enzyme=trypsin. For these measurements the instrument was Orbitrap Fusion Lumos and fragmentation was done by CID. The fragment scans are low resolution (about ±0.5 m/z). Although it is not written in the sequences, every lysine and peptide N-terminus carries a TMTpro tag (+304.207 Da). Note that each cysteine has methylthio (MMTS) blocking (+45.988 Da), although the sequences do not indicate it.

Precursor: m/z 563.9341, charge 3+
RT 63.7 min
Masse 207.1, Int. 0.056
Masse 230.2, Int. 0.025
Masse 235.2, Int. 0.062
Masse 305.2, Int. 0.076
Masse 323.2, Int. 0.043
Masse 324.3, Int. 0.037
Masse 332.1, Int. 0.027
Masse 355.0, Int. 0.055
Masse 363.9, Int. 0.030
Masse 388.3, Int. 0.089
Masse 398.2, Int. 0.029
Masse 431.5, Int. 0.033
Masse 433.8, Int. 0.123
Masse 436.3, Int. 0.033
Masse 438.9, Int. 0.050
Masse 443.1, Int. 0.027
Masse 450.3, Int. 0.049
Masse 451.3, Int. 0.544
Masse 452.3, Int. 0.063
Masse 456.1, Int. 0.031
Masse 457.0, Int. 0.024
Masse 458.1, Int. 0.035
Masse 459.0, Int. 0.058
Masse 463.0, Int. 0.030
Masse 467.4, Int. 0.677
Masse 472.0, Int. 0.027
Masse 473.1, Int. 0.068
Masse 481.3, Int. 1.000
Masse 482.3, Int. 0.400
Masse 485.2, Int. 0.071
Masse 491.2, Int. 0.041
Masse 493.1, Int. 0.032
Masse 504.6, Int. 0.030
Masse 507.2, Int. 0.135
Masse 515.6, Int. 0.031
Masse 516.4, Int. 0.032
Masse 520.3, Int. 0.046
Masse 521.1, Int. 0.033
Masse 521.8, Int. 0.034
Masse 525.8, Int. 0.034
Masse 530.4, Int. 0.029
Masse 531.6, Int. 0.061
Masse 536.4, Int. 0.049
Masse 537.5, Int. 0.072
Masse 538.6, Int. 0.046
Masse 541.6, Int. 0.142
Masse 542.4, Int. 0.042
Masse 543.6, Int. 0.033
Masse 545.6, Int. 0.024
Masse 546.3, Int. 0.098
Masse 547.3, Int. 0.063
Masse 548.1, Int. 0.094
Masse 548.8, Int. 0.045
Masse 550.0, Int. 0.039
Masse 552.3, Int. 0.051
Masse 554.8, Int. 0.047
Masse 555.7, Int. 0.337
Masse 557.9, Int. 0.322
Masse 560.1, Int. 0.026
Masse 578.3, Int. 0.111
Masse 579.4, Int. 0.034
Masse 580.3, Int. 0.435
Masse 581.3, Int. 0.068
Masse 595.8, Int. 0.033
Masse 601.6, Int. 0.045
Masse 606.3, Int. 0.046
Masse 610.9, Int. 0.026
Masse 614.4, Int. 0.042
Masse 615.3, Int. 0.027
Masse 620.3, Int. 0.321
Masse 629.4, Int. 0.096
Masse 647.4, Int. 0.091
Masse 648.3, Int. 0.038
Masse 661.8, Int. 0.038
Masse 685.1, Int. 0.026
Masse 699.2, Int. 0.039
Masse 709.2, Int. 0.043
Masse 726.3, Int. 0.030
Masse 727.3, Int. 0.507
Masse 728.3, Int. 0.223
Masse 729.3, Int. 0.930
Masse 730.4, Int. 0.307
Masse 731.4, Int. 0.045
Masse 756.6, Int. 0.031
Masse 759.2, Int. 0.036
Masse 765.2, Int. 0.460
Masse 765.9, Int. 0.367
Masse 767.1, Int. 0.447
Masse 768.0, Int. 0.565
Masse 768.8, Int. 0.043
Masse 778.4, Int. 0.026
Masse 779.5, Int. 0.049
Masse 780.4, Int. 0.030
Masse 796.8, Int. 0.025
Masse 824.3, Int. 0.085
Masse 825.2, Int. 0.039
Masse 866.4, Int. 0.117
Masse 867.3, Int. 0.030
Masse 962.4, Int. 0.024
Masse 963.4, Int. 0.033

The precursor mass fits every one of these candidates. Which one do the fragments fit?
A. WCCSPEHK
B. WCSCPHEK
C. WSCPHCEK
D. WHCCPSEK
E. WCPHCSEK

WSCPHCEK, option C.

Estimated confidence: confident
Fragment assignments:
* 433.8 = y4++
* 451.3 = y1+
* 452.3 = y1+ isotope
* 481.3 = b5++
* 491.2 = b1+
* 555.7 = b6++
* 557.9 = p-H2O+++
* 578.3 = b2+
* 579.4 = b2+ isotope
* 580.3 = y2+
* 581.3 = y2+ isotope
* 620.3 = b7++
* 727.3 = b3+
* 728.3 = b3+ isotope
* 729.3 = y3+
* 730.4 = y3+ isotope
* 824.3 = b4+
* 825.2 = b4+ isotope
* 866.4 = y4+
* 867.3 = y4+ isotope
* 963.4 = y5+